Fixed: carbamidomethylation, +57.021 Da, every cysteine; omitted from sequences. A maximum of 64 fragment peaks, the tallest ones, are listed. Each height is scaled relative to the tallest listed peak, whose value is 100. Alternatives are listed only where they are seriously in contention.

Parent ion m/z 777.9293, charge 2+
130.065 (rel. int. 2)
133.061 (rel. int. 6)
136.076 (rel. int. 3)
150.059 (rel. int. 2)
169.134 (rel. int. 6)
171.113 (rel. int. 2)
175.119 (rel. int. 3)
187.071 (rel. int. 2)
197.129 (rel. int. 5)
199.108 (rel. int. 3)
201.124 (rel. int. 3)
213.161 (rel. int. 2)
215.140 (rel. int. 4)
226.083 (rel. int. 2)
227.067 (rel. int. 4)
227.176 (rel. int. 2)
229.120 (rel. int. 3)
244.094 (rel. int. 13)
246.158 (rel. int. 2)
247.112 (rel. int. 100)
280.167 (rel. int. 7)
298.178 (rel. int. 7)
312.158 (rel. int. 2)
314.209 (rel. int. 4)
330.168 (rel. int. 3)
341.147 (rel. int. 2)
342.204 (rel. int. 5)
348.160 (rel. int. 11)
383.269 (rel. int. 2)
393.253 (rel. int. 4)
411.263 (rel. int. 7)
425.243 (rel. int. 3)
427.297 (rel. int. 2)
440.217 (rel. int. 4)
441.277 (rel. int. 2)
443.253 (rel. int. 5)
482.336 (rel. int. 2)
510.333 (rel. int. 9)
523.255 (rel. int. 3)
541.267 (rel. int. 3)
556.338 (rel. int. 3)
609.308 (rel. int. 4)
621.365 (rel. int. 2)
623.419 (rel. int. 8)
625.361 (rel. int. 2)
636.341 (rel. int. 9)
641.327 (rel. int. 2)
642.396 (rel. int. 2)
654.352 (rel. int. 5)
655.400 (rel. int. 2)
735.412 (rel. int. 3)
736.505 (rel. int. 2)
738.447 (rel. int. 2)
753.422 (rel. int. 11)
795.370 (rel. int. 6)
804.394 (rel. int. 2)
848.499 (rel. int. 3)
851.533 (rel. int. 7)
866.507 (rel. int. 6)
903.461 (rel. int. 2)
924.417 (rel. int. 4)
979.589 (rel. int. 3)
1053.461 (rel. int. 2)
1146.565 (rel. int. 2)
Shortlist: {"DQPVTLVLLDITPM": "firm"}
Molecular formula: C70H119N15O22S; Share of listed intensity explained: 79%; Residues the ladder does not order: D1-Q2, D10-I11
Peak annotations:
130.065 (rel. int. 2) ?
133.061 (rel. int. 6) ?
136.076 (rel. int. 3) ?
150.059 (rel. int. 2) y1
169.134 (rel. int. 6) internal PV-CO
171.113 (rel. int. 2) internal TP-CO
175.119 (rel. int. 3) ?
187.071 (rel. int. 2) ?
197.129 (rel. int. 5) internal PV
199.108 (rel. int. 3) internal TP
201.124 (rel. int. 3) internal VT
213.161 (rel. int. 2) internal LV
215.140 (rel. int. 4) internal TL
226.083 (rel. int. 2) b2-H2O
227.067 (rel. int. 4) b2-NH3
227.176 (rel. int. 2) internal LL
229.120 (rel. int. 3) internal LD
244.094 (rel. int. 13) b2
246.158 (rel. int. 2) ?
247.112 (rel. int. 100) y2
280.167 (rel. int. 7) internal PVT-H2O
298.178 (rel. int. 7) internal PVT
312.158 (rel. int. 2) internal DIT-H2O
314.209 (rel. int. 4) internal VTL
330.168 (rel. int. 3) internal DIT
341.147 (rel. int. 2) b3
342.204 (rel. int. 5) internal LLD
348.160 (rel. int. 11) y3
383.269 (rel. int. 2) ?
393.253 (rel. int. 4) ?
411.263 (rel. int. 7) internal PVTL
425.243 (rel. int. 3) ?
427.297 (rel. int. 2) internal TLVL
440.217 (rel. int. 4) b4
441.277 (rel. int. 2) internal VLLD
443.253 (rel. int. 5) internal LDIT
482.336 (rel. int. 2) ?
510.333 (rel. int. 9) internal PVTLV
523.255 (rel. int. 3) b5-H2O
541.267 (rel. int. 3) b5
556.338 (rel. int. 3) ?
609.308 (rel. int. 4) ?
621.365 (rel. int. 2) ?
623.419 (rel. int. 8) internal PVTLVL
625.361 (rel. int. 2) ?
636.341 (rel. int. 9) b6-H2O
641.327 (rel. int. 2) ?
642.396 (rel. int. 2) ?
654.352 (rel. int. 5) b6
655.400 (rel. int. 2) ?
735.412 (rel. int. 3) b7-H2O
736.505 (rel. int. 2) ?
738.447 (rel. int. 2) ?
753.422 (rel. int. 11) b7
795.370 (rel. int. 6) ?
804.394 (rel. int. 2) ?
848.499 (rel. int. 3) b8-H2O
851.533 (rel. int. 7) ?
866.507 (rel. int. 6) b8
903.461 (rel. int. 2) ?
924.417 (rel. int. 4) ?
979.589 (rel. int. 3) b9
1053.461 (rel. int. 2) ?
1146.565 (rel. int. 2) ?

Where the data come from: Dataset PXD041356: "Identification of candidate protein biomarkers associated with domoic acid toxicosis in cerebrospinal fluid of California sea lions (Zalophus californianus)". The biological material was derived from Zalophus californianus. Proteomics of cerebrospinal fluid from stranded California sea lions to find candidate biomarkers of domoic acid toxicosis. Animals were grouped as acute toxicosis (n=8), chronic toxicosis (n=19) or no toxicosis (n=13), with 40 post-mortem CSF samples analysed label-free. The sample: material: cerebrospinal fluid; setting: stranded animals in rehabilitation, collected post-mortem. Proteins were digested with trypsin. For these measurements the instrument was Orbitrap Fusion Lumos.